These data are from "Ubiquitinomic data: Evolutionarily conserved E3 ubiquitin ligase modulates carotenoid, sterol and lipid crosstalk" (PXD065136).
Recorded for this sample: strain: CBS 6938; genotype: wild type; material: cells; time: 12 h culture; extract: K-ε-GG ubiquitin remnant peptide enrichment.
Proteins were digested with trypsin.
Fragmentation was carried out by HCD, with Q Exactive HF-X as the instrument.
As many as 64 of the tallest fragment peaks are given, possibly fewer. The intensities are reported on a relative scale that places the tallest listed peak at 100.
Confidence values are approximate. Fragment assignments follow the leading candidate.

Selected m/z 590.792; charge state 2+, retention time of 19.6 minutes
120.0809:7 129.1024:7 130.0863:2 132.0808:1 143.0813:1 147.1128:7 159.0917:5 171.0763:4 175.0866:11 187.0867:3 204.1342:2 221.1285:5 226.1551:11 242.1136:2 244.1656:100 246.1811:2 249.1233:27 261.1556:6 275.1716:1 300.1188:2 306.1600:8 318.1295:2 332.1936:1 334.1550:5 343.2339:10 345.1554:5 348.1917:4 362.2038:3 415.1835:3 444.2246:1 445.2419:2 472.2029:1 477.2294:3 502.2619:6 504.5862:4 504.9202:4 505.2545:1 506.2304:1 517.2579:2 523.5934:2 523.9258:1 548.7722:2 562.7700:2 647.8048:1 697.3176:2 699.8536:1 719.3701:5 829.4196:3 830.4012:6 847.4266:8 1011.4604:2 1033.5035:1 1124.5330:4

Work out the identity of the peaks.
y1	147.1128
y2	275.1716
y3	362.2038
y4	477.2294
y5	719.3701
y6	847.4266
y7	1033.5035
y7^2+	517.2579
b2	334.1550
y1-H2O	129.1024
y1-NH3	130.0863
y6-H2O	829.4196
y6-NH3	830.4012
a2	306.1600
immonium F	120.0809
immonium W	159.0917

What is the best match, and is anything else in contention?
  FWQK[GG]DSQK (prob. 0.99)

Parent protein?
Sterol 24-C-methyltransferase (A0A0F7SW91), residues 24 to 31.

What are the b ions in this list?
b2.

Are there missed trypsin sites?
No, none.